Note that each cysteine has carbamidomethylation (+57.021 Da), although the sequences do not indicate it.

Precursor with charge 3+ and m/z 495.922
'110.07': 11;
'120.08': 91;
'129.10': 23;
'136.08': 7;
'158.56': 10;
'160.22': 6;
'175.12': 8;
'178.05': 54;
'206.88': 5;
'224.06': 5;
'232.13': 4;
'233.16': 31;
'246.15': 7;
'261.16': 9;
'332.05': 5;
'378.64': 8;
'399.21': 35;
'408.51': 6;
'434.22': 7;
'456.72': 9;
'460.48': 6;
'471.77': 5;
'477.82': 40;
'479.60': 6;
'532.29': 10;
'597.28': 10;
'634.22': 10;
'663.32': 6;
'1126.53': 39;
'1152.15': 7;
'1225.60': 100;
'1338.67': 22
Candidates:
#1 FLVVDDFSTMRR, 0.99
Elemental formula: C66H104N18O19S | Matched intensity: 57% | Cleavages seen: 6 of 11 | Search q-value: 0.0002 | Precursor neutral mass: 1484.744 Da
Fragment ions:
ion	m/z
y10	1225.60
F immonium	120.08
y9	1126.53
y6 2+	399.21
a2	233.16
y11	1338.67
y7 2+	456.72
b2	261.16
y1	175.12

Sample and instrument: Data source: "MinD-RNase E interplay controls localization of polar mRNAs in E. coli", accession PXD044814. The sample under study is from Escherichia coli. The digesting enzyme was trypsin. What were the spectra measured on? Q Exactive Plus. Fragment peaks have been charge-reduced to 1+ wherever their charge could be determined.